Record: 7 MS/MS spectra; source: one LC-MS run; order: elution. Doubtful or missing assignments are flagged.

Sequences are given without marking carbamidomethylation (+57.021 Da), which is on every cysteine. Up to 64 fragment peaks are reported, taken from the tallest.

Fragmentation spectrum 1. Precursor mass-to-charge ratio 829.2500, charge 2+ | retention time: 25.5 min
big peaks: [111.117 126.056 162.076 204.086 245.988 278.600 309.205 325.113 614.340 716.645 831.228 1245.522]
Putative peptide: none found

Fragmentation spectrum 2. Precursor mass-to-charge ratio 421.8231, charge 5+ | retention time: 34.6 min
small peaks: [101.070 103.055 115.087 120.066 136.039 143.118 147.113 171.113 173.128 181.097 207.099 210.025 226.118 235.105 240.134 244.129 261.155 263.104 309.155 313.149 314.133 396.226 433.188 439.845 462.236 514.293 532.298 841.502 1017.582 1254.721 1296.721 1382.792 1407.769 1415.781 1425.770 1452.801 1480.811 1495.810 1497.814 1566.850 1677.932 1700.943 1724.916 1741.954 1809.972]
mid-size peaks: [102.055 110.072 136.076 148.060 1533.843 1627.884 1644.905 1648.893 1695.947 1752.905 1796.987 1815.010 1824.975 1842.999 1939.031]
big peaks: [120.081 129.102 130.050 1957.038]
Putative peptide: FDKAAEEVKRLKTQPTDE (highly likely)
Marked peaks: y1 at 148.06, b2 at 263.10, b4 at 462.24, b12 at 1415.78, b14 at 1644.91, b15 at 1741.95, b16 at 1843.00, y1-H2O at 130.05, y11-H2O at 1296.72, y12-H2O at 1425.77, b14-NH3 at 1627.88, b15-NH3 at 1724.92, b16-H2O at 1824.98, a2 at 235.11, a16 at 1815.01, int. QP at 226.12, int. DK at 244.13, int. PTD at 314.13, immonium Q at 101.07, immonium E at 102.06, immonium F at 120.08

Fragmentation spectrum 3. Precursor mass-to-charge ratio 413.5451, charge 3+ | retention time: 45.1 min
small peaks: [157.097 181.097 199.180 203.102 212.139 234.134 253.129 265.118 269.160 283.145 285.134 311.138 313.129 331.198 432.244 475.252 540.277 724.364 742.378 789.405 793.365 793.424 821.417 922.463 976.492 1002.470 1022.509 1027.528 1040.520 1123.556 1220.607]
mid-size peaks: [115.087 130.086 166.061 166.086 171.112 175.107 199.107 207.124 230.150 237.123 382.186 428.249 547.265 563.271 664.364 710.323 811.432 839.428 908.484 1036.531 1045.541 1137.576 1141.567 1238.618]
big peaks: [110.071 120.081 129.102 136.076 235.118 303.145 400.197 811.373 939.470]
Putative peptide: PTTKTYFPHF (almost certain)
Marked peaks: y1 at 166.09, y2 at 303.15, y3 at 400.20, y4 at 547.27, y5 at 710.32, y6 at 811.37, y7 at 939.47, y8 at 1040.52, y9 at 1141.57, b2 at 199.11, b4 at 428.25, b7 at 839.43, y2-H2O at 285.13, y3-H2O at 382.19, y6-H2O at 793.37, y8-H2O at 1022.51, y9-H2O at 1123.56, b2-H2O at 181.10, b7-H2O at 821.42, a2 at 171.11, a7 at 811.43, parent at 1238.62, int. TT-CO at 175.11, int. TT at 203.10, int. PH-CO at 207.12, int. TK-H2O at 212.14, int. TK at 230.15, int. PH at 235.12, int. TY-CO at 237.12, int. TY at 265.12, int. YF-CO at 283.15, int. YF at 311.14, int. TTK at 331.20, int. TTKT at 432.24, int. KTYF at 540.28, immonium H at 110.07, immonium F at 120.08, immonium Y at 136.08

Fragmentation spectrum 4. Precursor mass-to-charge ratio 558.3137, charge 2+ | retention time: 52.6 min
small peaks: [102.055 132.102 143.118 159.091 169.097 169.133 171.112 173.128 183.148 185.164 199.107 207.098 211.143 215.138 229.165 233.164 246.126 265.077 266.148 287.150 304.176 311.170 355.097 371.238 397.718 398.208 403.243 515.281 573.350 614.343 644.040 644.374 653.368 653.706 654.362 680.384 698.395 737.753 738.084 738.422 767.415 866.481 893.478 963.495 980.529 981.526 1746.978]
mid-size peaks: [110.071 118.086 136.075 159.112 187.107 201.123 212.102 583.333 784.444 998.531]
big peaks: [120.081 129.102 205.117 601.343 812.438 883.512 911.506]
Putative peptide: FRVPTPNVSV (almost certain)
Marked peaks: y1 at 118.09, y2 at 205.12, y5 at 515.28, b2 at 304.18, b3 at 403.24, b5 at 601.34, b6 at 698.40, b7 at 812.44, b8 at 911.51, b9 at 998.53, y2-H2O at 187.11, b2-NH3 at 287.15, b5-H2O at 583.33, b6-H2O at 680.38, b7-H2O++ at 397.72, b7-NH3++ at 398.21, b9-H2O at 980.53, a5 at 573.35, a7 at 784.44, a8 at 883.51, int. PT-CO at 171.11, int. PT at 199.11, int. PN at 212.10, int. PNV at 311.17, immonium F at 120.08, b9-H2O isotope at 981.53

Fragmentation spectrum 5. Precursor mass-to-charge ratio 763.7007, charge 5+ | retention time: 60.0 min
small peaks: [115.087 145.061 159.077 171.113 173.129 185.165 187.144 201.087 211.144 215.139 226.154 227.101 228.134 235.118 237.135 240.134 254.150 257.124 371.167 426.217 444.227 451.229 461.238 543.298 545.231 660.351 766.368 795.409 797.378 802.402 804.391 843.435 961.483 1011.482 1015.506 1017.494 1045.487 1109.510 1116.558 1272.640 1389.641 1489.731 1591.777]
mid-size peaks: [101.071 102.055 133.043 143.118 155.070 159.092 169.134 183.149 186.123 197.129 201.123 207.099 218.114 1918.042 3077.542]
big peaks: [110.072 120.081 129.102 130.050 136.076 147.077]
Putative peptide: no reliable match

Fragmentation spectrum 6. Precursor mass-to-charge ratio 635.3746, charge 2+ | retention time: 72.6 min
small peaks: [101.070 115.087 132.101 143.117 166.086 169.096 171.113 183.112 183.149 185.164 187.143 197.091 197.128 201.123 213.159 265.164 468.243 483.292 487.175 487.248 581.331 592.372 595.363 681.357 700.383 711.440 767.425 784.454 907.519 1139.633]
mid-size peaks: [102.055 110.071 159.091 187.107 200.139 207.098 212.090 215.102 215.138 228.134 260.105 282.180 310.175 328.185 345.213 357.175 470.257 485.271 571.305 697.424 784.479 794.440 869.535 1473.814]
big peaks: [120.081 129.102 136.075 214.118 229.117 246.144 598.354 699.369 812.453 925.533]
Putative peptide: (+42.01)-ATLKDQLIVNL (almost certain)
Marked peaks: y1 at 132.10, y2 at 246.14, y3 at 345.21, b2 at 215.10, b3 at 328.19, b5 at 571.31, b6 at 699.37, b7 at 812.45, b8 at 925.53, y2-H2O at 228.13, y2-NH3 at 229.12, b2-H2O at 197.09, b3-H2O at 310.18, b6-H2O at 681.36, b7-H2O at 794.44, b8-H2O at 907.52, a2 at 187.11, a7 at 784.45, int. DQL at 357.18, int. DQLI at 470.26, int. LKDQ at 485.27, immonium Q at 101.07

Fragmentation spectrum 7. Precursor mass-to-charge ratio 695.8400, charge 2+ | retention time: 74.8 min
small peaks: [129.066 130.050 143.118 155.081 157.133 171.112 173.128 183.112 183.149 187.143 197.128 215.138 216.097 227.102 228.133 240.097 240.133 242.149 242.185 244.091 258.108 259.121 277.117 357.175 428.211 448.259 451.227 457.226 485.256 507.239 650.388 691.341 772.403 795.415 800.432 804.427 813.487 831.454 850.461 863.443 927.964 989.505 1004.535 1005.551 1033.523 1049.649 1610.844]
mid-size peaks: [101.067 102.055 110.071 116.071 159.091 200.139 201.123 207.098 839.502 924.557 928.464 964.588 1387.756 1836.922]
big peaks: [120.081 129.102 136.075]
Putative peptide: no confident match

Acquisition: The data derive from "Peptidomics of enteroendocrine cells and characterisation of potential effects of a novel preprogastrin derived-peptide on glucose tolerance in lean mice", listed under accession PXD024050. Sampled organism(s): Mus musculus. The peptides were not produced by a protease digestion step. Data were collected on Q Exactive.